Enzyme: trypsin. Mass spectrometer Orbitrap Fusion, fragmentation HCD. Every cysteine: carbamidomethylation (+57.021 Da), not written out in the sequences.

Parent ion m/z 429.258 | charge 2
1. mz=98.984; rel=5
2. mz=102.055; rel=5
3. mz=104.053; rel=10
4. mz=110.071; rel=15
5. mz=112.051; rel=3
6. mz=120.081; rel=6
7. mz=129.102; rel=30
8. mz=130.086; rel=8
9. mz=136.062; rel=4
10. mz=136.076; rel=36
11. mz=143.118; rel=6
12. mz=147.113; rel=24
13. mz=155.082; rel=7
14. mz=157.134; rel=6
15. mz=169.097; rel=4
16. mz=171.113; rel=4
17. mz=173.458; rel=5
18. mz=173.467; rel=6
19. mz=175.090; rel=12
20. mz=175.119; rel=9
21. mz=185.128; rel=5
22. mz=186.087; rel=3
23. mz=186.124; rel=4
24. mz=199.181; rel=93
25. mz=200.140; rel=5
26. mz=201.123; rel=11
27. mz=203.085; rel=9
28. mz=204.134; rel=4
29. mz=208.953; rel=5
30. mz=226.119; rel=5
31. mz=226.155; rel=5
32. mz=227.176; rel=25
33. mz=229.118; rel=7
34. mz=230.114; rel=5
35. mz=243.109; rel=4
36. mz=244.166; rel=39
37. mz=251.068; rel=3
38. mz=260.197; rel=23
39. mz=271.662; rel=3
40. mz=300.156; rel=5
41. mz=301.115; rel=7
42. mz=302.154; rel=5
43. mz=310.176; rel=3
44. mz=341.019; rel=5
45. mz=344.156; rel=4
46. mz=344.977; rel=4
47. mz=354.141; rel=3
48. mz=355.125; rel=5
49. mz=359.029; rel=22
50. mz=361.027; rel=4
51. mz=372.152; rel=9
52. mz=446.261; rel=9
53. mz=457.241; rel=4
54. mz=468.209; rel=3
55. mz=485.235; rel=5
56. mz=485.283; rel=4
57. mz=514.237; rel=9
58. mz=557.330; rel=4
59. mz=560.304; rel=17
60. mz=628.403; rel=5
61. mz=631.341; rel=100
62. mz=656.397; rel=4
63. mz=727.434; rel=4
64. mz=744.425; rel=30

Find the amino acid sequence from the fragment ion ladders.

Taking the precursor at m/z 429.258 with its charge of 2+, we get a neutral mass of 856.501 Da.

y ladder as read from the C-terminus, with water plus a proton (19.018) as the base:
y1 147.113: +128.095 = K
y2 260.197: +113.084 = L/I
y 446.261: +186.064 = tentatively W, or A + D, or E + G, order unknown
y 560.304: +114.043 = N
y 631.341: +71.037 = A
y 744.425: +113.084 = L/I
From the last y ion up to MH+: 113.08 = L/I

Putting the steps together: LLAN{186.064}LK. This is not a full sequence. Any L could be I.

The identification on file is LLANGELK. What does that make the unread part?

- GE: calculated 186.064, observed 186.064
Peptide mass: 856.502 Da (calculated).

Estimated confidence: almost certain
What each peak is: [(147.113, "y1"), (260.197, "y2"), (446.261, "y4"), (560.304, "y5"), (631.341, "y6"), (744.425, "y7"), (227.176, "b2"), (129.102, "y1-H2O"), (130.086, "y1-NH3"), (199.181, "a2"), (157.134, "internal-LA-CO"), (185.128, "internal-LA"), (186.087, "internal-AN"), (243.109, "internal-ANG"), (300.156, "internal-GEL"), (301.115, "internal-NGE"), (372.152, "internal-ANGE"), (102.055, "E immonium")]